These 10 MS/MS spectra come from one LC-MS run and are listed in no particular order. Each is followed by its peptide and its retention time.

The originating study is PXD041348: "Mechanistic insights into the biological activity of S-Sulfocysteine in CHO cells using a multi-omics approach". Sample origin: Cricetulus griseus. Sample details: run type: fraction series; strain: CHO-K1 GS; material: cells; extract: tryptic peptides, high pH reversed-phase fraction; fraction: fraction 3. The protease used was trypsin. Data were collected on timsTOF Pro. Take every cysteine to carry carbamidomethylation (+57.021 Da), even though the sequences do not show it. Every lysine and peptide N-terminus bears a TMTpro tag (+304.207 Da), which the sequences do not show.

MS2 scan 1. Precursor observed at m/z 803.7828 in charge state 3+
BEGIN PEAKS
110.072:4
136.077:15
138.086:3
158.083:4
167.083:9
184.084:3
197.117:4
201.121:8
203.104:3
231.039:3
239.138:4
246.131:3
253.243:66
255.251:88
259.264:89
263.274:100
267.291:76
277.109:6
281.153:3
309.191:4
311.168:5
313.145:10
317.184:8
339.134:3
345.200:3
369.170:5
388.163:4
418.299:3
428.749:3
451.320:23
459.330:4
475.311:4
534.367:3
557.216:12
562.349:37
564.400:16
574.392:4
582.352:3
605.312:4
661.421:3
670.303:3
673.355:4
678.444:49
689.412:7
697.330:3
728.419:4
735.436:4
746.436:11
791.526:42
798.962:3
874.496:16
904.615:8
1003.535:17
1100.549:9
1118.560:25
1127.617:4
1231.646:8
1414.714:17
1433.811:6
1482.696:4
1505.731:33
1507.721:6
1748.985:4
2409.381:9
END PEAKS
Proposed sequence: LGSPSQEDLNCIINLK, 99%
Identified fragments: 388.163 -> LNC internal, 418.299 -> b1, 451.320 -> y1, 475.311 -> b2, 557.216 -> PSQED internal, 562.349 -> b3, 564.400 -> y2, 661.421 -> y3-NH3, 670.303 -> PSQEDL internal, 678.444 -> y3, 728.419 -> b5-H2O, 746.436 -> b5, 791.526 -> y4, 874.496 -> b6, 904.615 -> y5, 1003.535 -> b7, 1100.549 -> b8-H2O, 1118.560 -> b8, 1231.646 -> b9, 1505.731 -> b11
RT (min): 141.8

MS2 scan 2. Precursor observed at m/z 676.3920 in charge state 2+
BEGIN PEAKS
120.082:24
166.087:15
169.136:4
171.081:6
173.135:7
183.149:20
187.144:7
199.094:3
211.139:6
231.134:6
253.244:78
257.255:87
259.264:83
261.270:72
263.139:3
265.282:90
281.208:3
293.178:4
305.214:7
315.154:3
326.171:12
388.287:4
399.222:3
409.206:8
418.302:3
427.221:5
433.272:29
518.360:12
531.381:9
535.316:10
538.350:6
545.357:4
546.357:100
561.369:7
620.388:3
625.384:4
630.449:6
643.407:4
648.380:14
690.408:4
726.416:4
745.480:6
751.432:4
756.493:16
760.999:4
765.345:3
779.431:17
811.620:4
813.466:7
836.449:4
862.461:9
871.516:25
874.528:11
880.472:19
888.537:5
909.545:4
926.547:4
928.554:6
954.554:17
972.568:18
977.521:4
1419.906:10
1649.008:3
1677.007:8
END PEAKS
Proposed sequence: GALPLDTITF, 99%
Identified fragments: 120.082 -> immonium F, 166.087 -> y1, 305.214 -> whole tag, 326.171 -> PLD internal, 427.221 -> PLDT internal, 433.272 -> b2, 518.360 -> a3, 546.357 -> b3, 643.407 -> b4, 756.493 -> b5, 871.516 -> b6, 954.554 -> b7-H2O, 972.568 -> b7
RT (min): 163.7

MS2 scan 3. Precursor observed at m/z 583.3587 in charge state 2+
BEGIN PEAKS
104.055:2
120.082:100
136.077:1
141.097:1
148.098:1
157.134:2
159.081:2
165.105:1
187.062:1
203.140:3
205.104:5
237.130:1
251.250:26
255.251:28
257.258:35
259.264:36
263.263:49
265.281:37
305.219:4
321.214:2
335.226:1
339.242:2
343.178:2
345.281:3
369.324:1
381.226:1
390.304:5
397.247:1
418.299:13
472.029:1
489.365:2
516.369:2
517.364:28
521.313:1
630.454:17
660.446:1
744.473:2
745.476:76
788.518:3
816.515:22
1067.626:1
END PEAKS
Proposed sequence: LVLDAFAL, 98%
Identified fragments: 120.082 -> immonium F, 203.140 -> y2, 390.304 -> a1, 418.299 -> b1, 489.365 -> a2, 517.364 -> b2, 630.454 -> b3, 745.476 -> b4, 788.518 -> a5, 816.515 -> b5
RT (min): 173.0

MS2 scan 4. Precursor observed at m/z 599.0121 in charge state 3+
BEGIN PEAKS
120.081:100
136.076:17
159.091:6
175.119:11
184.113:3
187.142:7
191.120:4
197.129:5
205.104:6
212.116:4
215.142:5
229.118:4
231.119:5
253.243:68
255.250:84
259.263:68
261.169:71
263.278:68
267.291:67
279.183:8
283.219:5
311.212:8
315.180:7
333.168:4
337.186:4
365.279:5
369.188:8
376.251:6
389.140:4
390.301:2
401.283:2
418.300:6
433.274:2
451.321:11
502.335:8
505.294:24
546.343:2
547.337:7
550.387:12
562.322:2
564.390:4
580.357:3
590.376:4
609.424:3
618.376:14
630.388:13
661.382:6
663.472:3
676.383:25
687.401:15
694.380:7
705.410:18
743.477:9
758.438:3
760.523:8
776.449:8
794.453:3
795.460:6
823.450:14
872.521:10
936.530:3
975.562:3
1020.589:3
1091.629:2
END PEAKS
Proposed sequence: AEISAFELQTILR, 99%
Identified fragments: 120.081 -> immonium F, 175.119 -> y1, 376.251 -> b1, 401.283 -> y3, 502.335 -> y4, 505.294 -> b2, 618.376 -> b3, 630.388 -> y5, 687.401 -> b4-H2O, 705.410 -> b4, 743.477 -> y6, 758.438 -> b5-H2O, 776.449 -> b5, 872.521 -> y7
RT (min): 152.1

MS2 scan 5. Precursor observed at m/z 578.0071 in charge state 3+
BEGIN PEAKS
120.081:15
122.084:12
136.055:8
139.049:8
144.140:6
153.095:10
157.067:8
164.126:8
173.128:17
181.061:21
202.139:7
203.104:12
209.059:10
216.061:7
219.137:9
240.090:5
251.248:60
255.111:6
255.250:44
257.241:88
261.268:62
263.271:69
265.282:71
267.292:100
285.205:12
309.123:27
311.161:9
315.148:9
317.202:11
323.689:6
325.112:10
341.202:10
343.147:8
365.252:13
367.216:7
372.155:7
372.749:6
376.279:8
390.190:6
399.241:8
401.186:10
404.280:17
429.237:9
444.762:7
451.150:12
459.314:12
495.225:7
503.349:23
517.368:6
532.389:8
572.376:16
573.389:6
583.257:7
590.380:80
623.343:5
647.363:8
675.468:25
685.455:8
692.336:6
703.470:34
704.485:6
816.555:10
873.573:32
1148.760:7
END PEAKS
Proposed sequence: VVSILGVENQAVSL, 99%
Identified fragments: 219.137 -> y2, 404.280 -> b1, 503.349 -> b2, 572.376 -> b3-H2O, 590.380 -> b3, 675.468 -> a4, 685.455 -> b4-H2O, 703.470 -> b4, 816.555 -> b5, 873.573 -> b6
RT (min): 167.3

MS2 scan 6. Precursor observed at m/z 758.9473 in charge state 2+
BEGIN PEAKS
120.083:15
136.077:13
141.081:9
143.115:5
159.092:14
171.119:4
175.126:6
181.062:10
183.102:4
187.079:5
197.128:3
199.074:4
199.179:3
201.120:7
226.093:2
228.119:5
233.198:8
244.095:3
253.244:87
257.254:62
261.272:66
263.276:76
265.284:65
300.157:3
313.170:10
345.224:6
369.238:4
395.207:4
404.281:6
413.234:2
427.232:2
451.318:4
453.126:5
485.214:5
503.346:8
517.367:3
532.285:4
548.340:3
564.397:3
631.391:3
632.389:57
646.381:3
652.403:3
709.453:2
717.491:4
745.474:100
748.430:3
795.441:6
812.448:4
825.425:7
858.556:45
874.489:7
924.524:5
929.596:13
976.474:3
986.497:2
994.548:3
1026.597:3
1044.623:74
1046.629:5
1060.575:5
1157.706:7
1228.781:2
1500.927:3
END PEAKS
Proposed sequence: VVELLADIVQN, 99%
Identified fragments: 244.095 -> y2-NH3, 404.281 -> b1, 413.234 -> LLAD internal, 503.346 -> b2, 632.389 -> b3, 745.474 -> b4, 858.556 -> b5, 929.596 -> b6, 1044.623 -> b7, 1157.706 -> b8
RT (min): 174.9

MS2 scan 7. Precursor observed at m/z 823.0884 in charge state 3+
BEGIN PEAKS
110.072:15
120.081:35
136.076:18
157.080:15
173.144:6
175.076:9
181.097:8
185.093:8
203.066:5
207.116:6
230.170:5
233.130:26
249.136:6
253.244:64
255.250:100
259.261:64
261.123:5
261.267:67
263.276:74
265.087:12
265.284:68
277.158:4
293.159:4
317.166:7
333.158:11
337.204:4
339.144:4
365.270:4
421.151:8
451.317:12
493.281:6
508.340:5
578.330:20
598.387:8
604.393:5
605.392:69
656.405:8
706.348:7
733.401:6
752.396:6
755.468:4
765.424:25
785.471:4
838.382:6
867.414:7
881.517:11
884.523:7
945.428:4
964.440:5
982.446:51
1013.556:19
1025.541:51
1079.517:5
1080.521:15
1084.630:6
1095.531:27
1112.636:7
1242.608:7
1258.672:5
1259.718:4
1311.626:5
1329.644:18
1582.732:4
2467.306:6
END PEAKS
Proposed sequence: CISSDDLFSLPYCPGK, 99%
Identified fragments: 120.081 -> immonium F, 136.076 -> immonium Y, 421.151 -> PYC internal, 451.317 -> y1, 508.340 -> y2, 578.330 -> b2, 605.392 -> y3, 752.396 -> b4, 765.424 -> y4, 867.414 -> b5, 964.440 -> b6-H2O, 982.446 -> b6, 1025.541 -> y6, 1095.531 -> b7, 1242.608 -> b8, 1311.626 -> b9-H2O, 1329.644 -> b9
RT (min): 144.0

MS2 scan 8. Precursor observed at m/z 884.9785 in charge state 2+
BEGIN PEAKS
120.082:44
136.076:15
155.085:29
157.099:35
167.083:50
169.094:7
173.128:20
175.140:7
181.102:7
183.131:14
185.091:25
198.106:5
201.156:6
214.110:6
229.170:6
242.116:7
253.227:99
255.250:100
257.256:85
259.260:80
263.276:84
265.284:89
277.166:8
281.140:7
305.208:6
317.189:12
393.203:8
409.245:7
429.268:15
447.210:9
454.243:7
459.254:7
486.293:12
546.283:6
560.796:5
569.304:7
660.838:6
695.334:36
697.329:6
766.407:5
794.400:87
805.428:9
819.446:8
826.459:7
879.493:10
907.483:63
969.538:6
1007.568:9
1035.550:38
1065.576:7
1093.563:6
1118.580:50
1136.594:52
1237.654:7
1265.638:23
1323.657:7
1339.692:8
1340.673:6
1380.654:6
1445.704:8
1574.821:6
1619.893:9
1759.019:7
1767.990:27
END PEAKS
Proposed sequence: CTEVIQTFGPSLL, 99%
Identified fragments: 120.082 -> immonium F, 429.268 -> y4, 486.293 -> y5, 695.334 -> b3, 766.407 -> a4, 794.400 -> b4, 879.493 -> a5, 907.483 -> b5, 1035.550 -> b6, 1118.580 -> b7-H2O, 1136.594 -> b7, 1265.638 -> b8-H2O, 1323.657 -> b9-NH3, 1340.673 -> b9
RT (min): 160.3

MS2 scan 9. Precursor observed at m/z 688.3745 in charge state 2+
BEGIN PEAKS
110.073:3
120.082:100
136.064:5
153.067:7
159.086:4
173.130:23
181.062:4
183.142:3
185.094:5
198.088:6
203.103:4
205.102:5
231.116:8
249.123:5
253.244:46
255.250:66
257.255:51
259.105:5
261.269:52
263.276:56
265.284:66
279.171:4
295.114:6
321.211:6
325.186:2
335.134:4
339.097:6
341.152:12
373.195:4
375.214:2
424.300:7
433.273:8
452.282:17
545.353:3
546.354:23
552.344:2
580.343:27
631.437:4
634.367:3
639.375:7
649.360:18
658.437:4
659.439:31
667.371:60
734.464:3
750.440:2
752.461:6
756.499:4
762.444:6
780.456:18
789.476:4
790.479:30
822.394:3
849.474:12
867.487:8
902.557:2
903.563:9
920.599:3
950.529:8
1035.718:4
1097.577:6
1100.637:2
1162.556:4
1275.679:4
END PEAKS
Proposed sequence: FQSISTEFL, 99%
Identified fragments: 120.082 -> immonium F, 279.171 -> y2, 452.282 -> b1, 552.344 -> a2, 580.343 -> b2, 639.375 -> a3, 649.360 -> b3-H2O, 667.371 -> b3, 752.461 -> a4, 762.444 -> b4-H2O, 780.456 -> b4, 849.474 -> b5-H2O, 867.487 -> b5, 950.529 -> b6-H2O, 1097.577 -> b7
RT (min): 156.1

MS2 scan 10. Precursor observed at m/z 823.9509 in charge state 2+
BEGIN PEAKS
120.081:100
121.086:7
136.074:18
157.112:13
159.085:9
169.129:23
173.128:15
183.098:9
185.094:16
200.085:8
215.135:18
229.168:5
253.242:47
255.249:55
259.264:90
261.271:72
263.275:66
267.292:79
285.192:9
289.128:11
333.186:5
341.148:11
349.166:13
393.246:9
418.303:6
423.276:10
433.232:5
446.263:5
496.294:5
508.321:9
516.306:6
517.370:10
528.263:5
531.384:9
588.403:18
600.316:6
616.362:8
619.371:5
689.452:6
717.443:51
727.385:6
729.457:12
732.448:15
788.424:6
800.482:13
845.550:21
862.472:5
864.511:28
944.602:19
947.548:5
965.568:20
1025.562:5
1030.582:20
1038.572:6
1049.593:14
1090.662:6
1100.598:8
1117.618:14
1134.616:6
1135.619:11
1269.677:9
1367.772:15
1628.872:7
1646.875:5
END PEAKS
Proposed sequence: LVAEFTTSLTNF, 99%
Identified fragments: 120.081 -> immonium F, 121.086 -> immonium F M+1, 418.303 -> b1, 517.370 -> b2, 588.403 -> b3, 689.452 -> a4, 717.443 -> b4, 864.511 -> b5, 947.548 -> b6-H2O, 965.568 -> b6, 1135.619 -> b8-H2O, 1367.772 -> b10
RT (min): 172.7